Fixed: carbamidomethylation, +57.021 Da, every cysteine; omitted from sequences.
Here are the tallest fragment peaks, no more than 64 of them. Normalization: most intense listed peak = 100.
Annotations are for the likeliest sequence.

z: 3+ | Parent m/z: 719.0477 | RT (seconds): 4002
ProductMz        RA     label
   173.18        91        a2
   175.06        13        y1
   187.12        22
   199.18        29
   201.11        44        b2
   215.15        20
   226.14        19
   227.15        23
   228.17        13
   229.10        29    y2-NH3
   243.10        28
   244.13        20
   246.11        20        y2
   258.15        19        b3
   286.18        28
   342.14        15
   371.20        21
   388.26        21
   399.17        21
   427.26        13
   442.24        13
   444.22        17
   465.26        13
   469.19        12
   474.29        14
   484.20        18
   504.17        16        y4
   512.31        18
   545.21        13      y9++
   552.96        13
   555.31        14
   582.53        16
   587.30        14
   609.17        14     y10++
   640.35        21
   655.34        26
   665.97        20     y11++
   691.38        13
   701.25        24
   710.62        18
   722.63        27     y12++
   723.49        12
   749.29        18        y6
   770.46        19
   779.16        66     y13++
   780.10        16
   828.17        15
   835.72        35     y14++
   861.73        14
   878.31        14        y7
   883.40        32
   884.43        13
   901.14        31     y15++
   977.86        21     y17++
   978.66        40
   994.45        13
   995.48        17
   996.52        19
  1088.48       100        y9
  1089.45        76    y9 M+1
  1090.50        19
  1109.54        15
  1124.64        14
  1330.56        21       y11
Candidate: SLGPMILINKPLENMEEAR, probability 0.99
Formula: C93H159N25O29S2 | Precursor error: +1.7 ppm | Bonds covered: 14 of 18 | Source protein: Protein phosphatase 1 regulatory subunit 3A (PPP1R3A, Q16821) | Position in protein: 1007-1025 | Protein's organism: Homo sapiens | Measured neutral mass: 2154.121 Da | Stretches of unproven order: S1-L2, P11-L12, N14-M15

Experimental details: The sample analysed here came from Homo sapiens. Conditions of this sample: material: skeletal muscle biopsy; clinical group: healthy (no neuromuscular disorder); extract: whole tissue protein lysate, tryptic digest. Peptides were generated by digestion with trypsin. Instrument: Orbitrap Fusion Lumos (fragmentation by HCD). Low-resolution MS/MS; allow 0.5 m/z on fragment masses.